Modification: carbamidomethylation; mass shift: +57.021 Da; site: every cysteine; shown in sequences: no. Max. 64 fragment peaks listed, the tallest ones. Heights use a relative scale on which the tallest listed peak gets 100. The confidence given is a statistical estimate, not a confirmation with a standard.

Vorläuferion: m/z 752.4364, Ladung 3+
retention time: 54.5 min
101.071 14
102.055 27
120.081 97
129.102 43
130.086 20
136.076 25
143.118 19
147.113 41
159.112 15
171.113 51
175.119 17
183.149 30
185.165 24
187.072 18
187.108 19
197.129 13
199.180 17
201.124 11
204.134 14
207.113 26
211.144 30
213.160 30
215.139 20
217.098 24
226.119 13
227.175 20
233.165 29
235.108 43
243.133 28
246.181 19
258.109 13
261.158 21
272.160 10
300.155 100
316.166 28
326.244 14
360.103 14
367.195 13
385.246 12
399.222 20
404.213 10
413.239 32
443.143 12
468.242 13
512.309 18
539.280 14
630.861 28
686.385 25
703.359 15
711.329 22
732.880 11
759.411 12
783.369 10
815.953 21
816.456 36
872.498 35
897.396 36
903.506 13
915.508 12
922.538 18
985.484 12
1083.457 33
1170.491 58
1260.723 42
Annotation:
m/z 147.113: y1+ +K
m/z 246.181: y2+ +V
m/z 903.506: y8+
m/z 1260.723: y11+ +PFI
m/z 630.861: y11++
m/z 759.411: y13++ +EQ
m/z 815.953: y14++ +L
m/z 872.498: y15++ +L
m/z 171.113: b2+ +LG
m/z 300.155: b3+ +E
m/z 413.239: b4+ +L
m/z 512.309: b5+ +V
m/z 129.102: y1-H2O+
m/z 130.086: y1-NH3+
m/z 686.385: y12-NH3++
m/z 143.118: a2+
m/z 272.160: a3+
m/z 385.246: a4+
m/z 326.244: int. LVL
m/z 399.222: int. GELV
m/z 101.071: imm Q
m/z 102.055: imm E
m/z 120.081: imm F
m/z 816.456: y14++ isotope
Ranking: {"LGELVLLEQPFIKDDSVLVK": 0.99}
Mods: none
Elemental formula: C105H175N23O31
Calculated monoisotopic mass: 2254.2824 Da
Explained intensity: 47%
Bonds covered: 10 of 19
Observed mass: 2254.287 Da
Apparently also in the isolation window: FSVSGEGEGDATYGK [z=2] - y2+ 204.134, b2+ 235.108, y3+ 367.195, y4+ 468.242, y5+ 539.280, y7+ 711.329, y9+ 897.396, y11+ 1083.457, y12+ 1170.491

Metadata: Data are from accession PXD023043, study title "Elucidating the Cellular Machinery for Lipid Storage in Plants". Source species: Nicotiana benthamiana. Digestion protease: trypsin. Spectrometer: Q Exactive.